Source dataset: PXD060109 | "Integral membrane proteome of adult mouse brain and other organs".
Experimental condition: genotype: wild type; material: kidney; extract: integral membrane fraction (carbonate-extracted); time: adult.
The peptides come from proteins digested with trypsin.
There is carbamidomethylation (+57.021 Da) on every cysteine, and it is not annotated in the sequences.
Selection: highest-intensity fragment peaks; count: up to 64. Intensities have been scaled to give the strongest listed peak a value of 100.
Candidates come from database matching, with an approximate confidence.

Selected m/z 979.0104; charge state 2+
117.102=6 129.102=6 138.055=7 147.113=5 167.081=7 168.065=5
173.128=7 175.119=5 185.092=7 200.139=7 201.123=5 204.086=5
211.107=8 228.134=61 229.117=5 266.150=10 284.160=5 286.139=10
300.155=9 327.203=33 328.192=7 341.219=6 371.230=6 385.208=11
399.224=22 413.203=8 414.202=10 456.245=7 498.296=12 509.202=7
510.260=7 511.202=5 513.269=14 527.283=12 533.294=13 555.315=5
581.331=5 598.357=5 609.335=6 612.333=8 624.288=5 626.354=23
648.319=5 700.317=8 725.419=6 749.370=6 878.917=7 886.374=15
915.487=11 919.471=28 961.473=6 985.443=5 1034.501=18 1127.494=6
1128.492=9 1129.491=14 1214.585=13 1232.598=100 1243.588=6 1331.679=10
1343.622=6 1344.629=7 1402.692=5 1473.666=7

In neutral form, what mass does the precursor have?
1956.006 Da. Working: subtract the proton mass 1.00728 from the m/z, then multiply by 2.

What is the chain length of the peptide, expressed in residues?
19 amino acid residues.

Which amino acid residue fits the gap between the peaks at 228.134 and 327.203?
A gap of 99.069 fits valine (V), residue mass 99.068.

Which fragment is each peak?
- y1 +K, 147.113
- y5, 533.294
- y6 +D, 648.319
- y7 +T, 749.370
- y9 +GL, 919.471
- y10 +N(deam), 1034.501
- y12 +PT, 1232.598
- y13 +V, 1331.679
- y14 +A, 1402.692
- b2 +VQ, 228.134
- b3 +V, 327.203
- b5 +LD, 555.315
- b6 +A, 626.354
- b7 +V, 725.419
- y1-18, 129.102
- y12-18, 1214.585
- b2-17, 211.107
- a2, 200.139
- a6, 598.357
- VT-28 internal, 173.128
- VT internal, 201.123
- LD internal, 229.117
- DAV internal, 286.139
- LDA internal, 300.155
- QVL internal, 341.219
- VLDA internal, 399.224
- VPTN(deam) internal, 413.203
- QVLD internal, 456.245

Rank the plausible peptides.
VQVLDAVPTN(deam)GLTDADVTK (prob. 0.99)

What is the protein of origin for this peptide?
1-acyl-sn-glycerol-3-phosphate acyltransferase beta (Agpat2, Q8K3K7), residues 225 to 243.

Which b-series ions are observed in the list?
b2, b3, b5, b6 and b7.